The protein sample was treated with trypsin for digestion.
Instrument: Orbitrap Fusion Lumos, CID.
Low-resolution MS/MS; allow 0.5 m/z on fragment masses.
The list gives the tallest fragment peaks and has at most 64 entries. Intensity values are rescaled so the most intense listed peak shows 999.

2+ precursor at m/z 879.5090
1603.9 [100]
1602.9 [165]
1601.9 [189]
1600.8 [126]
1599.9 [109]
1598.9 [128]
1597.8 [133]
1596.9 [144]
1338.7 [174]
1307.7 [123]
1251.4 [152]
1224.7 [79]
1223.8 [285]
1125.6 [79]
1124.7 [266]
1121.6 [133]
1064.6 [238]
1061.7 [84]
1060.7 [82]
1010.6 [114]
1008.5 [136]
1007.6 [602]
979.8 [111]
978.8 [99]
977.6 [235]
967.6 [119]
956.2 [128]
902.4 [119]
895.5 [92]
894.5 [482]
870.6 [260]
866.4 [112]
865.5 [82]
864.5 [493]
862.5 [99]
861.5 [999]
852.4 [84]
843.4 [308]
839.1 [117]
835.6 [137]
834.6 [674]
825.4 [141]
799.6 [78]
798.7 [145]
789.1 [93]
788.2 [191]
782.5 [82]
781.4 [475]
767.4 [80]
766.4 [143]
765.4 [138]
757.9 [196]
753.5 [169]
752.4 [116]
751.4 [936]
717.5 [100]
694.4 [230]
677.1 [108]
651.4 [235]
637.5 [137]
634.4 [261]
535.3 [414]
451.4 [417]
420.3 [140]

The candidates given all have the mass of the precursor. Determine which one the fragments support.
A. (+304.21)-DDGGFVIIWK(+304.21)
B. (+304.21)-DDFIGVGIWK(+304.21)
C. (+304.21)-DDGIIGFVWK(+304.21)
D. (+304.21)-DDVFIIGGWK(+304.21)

Option D. Compare the matched b and y ions: 10 for A, 10 for B, 8 for C and 18 for D.

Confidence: near certain
Peak annotations:
420.3 → b1
451.4 → y1
535.3 → b2
634.4 → b3
637.5 → y2
694.4 → y3
751.4 → y4
752.4 → y4 13C
753.5 → a4
781.4 → b4
782.5 → b4 13C
864.5 → y5
865.5 → y5 13C
866.4 → a5
870.6 → precursor-H2O(2+)
894.5 → b5
895.5 → b5 13C
977.6 → y6
978.8 → y6 13C
1007.6 → b6
1008.5 → b6 13C
1064.6 → b7
1121.6 → b8
1124.7 → y7
1125.6 → y7 13C
1223.8 → y8
1224.7 → y8 13C
1307.7 → b9
1338.7 → y9